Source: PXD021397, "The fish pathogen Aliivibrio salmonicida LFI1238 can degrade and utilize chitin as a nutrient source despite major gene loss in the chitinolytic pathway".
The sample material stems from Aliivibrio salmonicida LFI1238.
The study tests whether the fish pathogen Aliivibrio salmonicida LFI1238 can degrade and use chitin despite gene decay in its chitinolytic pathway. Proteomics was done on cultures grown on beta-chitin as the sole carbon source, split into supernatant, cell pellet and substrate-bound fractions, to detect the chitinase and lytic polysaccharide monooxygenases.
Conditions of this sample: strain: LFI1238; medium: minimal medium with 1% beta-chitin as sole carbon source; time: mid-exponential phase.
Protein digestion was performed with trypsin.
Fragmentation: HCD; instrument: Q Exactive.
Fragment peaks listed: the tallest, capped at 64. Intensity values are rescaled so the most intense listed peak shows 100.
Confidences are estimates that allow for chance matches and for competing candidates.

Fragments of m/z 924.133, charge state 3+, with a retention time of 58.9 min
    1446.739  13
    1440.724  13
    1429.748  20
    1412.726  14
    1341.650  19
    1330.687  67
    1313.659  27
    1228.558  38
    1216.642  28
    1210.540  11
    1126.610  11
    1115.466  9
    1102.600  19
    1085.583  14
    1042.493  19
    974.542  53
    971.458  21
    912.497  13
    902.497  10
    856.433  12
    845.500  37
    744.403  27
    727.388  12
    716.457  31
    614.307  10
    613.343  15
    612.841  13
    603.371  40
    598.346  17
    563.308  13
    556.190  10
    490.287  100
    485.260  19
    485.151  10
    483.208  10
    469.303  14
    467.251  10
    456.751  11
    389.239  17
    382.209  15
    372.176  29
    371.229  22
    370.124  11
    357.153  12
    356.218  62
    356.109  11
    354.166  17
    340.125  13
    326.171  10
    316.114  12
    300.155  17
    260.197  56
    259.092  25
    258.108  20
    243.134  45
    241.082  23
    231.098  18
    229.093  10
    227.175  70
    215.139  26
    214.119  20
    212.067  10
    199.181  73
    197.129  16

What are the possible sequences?
1) LLELEEEDAEGLVNNQEELITELK | very strong

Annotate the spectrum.
  197.129 internal IT-H2O
  199.181 a2
  214.119 internal VN
  215.139 internal IT
  227.175 b2
  229.093 internal NN
  231.098 internal TE
  241.082 internal EE-H2O
  243.134 internal LE
  258.108 internal QE
  259.092 internal EE
  260.197 y2
  300.155 internal EGL
  316.114 internal EDA
  354.166 internal ELE-H2O
  356.218 b3
  357.153 internal NNQ
  371.229 y3-H2O
  372.176 internal ELE
  389.239 y3
  469.303 b4
  485.260 internal LELE
  490.287 y4
  598.346 b5
  603.371 y5
  716.457 y6
  727.388 b6
  845.500 y7
  856.433 b7
  971.458 b8
  974.542 y8
  1042.493 b9
  1085.583 y9-NH3
  1102.600 y9
  1210.540 b11-H2O
  1216.642 y10
  1228.558 b11
  1313.659 y11-NH3
  1330.687 y11
  1341.650 b12
  1412.726 y12-NH3
  1429.748 y12
  1440.724 b13

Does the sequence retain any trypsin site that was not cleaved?
Missed cleavages: none.

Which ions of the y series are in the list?
y2, y3, y4, y5, y6, y7, y8, y9, y10, y11 and y12.